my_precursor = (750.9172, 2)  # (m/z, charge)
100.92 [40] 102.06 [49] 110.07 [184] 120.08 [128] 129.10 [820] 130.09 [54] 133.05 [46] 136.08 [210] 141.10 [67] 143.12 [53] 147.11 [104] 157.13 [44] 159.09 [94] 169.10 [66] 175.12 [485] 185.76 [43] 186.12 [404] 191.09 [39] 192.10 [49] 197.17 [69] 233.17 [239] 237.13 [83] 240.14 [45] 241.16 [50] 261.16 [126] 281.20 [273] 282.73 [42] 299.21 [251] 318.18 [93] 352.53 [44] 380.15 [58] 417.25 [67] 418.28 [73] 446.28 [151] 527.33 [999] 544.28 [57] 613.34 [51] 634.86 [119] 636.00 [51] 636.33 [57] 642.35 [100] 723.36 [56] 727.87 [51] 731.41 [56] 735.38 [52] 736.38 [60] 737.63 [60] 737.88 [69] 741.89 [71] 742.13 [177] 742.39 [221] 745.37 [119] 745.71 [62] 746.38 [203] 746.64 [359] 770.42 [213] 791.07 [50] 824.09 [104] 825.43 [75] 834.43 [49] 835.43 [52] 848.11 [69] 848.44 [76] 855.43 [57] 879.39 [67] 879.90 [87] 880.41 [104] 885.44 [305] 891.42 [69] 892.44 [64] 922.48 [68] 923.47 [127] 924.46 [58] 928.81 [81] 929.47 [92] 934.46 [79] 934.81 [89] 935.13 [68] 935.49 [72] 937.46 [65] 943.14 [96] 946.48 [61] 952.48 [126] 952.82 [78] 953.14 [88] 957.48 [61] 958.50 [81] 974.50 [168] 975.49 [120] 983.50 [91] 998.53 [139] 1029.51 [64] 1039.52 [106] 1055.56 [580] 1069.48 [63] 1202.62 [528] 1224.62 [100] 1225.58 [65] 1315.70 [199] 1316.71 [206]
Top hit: GKLFGLDQDPAAIR (0.99)
Molecular formula: C67H109N19O20
Theoretical neutral mass: 1499.8096 Da
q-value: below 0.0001
Source protein: Ribosomal RNA small subunit methyltransferase H (rsmH, A0A8S0XCW9)
Species: Acididesulfobacillus acetoxydans
Measured neutral mass: 1499.820 Da
Order taken from the database: G1-K2, P10-I13
Fragment ions: y5 (527.33); y10 (1055.56); y11 (1202.62); y1 (175.12); b2 (186.12); y8 (885.44); b3-H2O (281.20); b3 (299.21); int LF-CO (233.17); y7 (770.42); y12 iso1 (1316.71); y12 (1315.70); b9 (974.50); b4 (446.28); y9 (998.53); imm. F (120.08); int LF (261.16); y6 (642.35); int LFG (318.18); a4 (418.28); b2-NH3 (169.10); b9-NH3 (957.48); b7 (731.41); int PAA (240.14)

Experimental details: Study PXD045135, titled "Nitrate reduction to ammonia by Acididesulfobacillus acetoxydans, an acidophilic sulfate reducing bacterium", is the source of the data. The sample comes from Acididesulfobacillus acetoxydans. Conditions of this sample: strain: DSM 29876; material: cells; medium: anoxic basal medium with glycerol and yeast extract; time: mid-exponential phase; treatment: nitrate as electron acceptor (20 mM nitrate). Digestion protease: trypsin. Mass spectrometer: Orbitrap Exploris 480. Fragmentation method: HCD.